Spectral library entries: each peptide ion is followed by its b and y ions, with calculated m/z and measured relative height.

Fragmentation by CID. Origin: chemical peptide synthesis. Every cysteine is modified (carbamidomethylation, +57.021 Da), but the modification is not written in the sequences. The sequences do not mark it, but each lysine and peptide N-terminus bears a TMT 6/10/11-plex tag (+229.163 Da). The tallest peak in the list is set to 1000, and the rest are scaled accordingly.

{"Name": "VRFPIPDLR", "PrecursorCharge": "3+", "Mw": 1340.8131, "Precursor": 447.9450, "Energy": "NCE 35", "mz": [527.816, 288.203, 175.119, 421.776, 243.174, 500.283], "intensity": [1000, 420, 20, 20, 10, 10], "assignment": ["b7^2", "y2", "y1", "b5^2", "b2^2", "y4"]}

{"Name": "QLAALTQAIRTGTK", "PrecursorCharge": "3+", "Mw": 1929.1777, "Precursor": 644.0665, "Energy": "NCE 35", "mz": [786.985, 730.443, 358.229, 613.387, 635.393, 726.471, 471.313, 534.345, 542.350, 602.864, 694.925, 1026.615, 376.276, 659.406, 727.438, 777.962, 648.404, 827.519, 452.793, 477.323, 904.578, 396.250, 488.311, 552.340, 698.927, 791.494, 955.577, 975.615, 1139.699, 1204.721, 1103.673, 1317.805], "intensity": [1000, 286, 250, 250, 196, 196, 179, 179, 179, 143, 143, 143, 107, 107, 107, 107, 89, 71, 54, 54, 54, 36, 36, 36, 36, 36, 36, 36, 36, 36, 18, 18], "assignment": ["y13^2", "y12^2", "b1", "b4", "y4", "b5", "b2", "y3", "b3", "y9^2", "y11^2", "b8", "y1", "y10^2", "b12^2", "b13^2", "b10^2", "b6", "y6^2", "y2", "y6", "y5^2", "y7^2", "y8^2", "b11^2", "y5", "b7", "y7", "b9", "y9", "y8", "y10"]}

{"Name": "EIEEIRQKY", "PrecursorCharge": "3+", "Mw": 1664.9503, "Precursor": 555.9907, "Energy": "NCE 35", "mz": [468.795, 730.382, 601.339, 533.316, 500.287, 654.380, 667.398, 359.213, 472.297, 539.339, 843.466], "intensity": [1000, 330, 90, 60, 50, 50, 50, 30, 30, 30, 20], "assignment": ["y5^2", "b4", "b3", "y6^2", "b6^2", "y8^2", "y3", "b1", "b2", "y2", "b5"]}

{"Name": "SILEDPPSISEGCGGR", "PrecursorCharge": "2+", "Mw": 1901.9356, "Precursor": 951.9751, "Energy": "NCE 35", "mz": [1116.510, 1231.537, 1473.664, 1397.736, 1360.580, 1181.661, 1586.748, 543.370, 1728.831, 430.286, 1268.694, 1614.788, 317.202, 981.545, 1454.758], "intensity": [1000, 450, 262, 213, 200, 137, 112, 50, 50, 38, 38, 38, 25, 25, 25], "assignment": ["y11", "y12", "y14", "b11", "y13", "b9", "y15", "b3", "b15", "b2", "b10", "b13", "b1", "b7", "b12"]}

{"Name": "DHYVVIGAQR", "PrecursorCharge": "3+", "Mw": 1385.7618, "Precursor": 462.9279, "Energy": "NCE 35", "mz": [422.232, 372.698, 431.236, 643.389, 544.320, 323.163, 482.256, 478.774, 645.319, 374.215, 744.388, 742.457, 507.285, 453.264, 322.198, 345.197, 272.664, 521.793, 843.456, 175.119, 542.803, 606.832], "intensity": [1000, 990, 530, 500, 420, 310, 170, 120, 120, 100, 90, 80, 70, 60, 50, 50, 40, 40, 40, 20, 20, 20], "assignment": ["b5^2", "b4^2", "y4", "y6", "y5", "b3^2", "b2", "b6^2", "b3", "y3", "b4", "y7", "b7^2", "y8^2", "y6^2", "b1", "y5^2", "y9^2", "b5", "y1", "b8^2", "b9^2"]}

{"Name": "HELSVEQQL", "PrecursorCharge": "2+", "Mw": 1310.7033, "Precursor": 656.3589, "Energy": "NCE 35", "mz": [590.812, 924.499, 795.456, 526.782, 1052.557, 609.356, 462.753, 696.388, 260.160, 496.272, 517.262, 367.229, 388.219, 703.362, 616.330, 816.446], "intensity": [1000, 220, 200, 190, 170, 90, 70, 60, 30, 30, 30, 20, 20, 20, 10, 10], "assignment": ["b8^2", "b6", "b5", "b7^2", "b7", "b3", "b6^2", "b4", "y2", "b2", "y4", "b1", "y3", "y6", "y5", "y7"]}

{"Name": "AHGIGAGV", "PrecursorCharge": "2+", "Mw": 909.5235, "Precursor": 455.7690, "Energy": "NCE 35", "mz": [397.230, 333.200, 368.719, 438.266, 608.372, 665.393, 175.108, 495.288, 303.166, 304.690, 416.250, 473.272, 736.430, 305.669, 246.145, 301.207, 610.331, 793.452], "intensity": [1000, 750, 570, 370, 350, 110, 80, 80, 70, 70, 70, 40, 40, 30, 20, 20, 20, 10], "assignment": ["b7^2", "b5^2", "b6^2", "b2", "b4", "b5", "y2", "b3", "y4", "b4^2", "y5", "y6", "b6", "y7^2", "y3", "b1", "y7", "b7"]}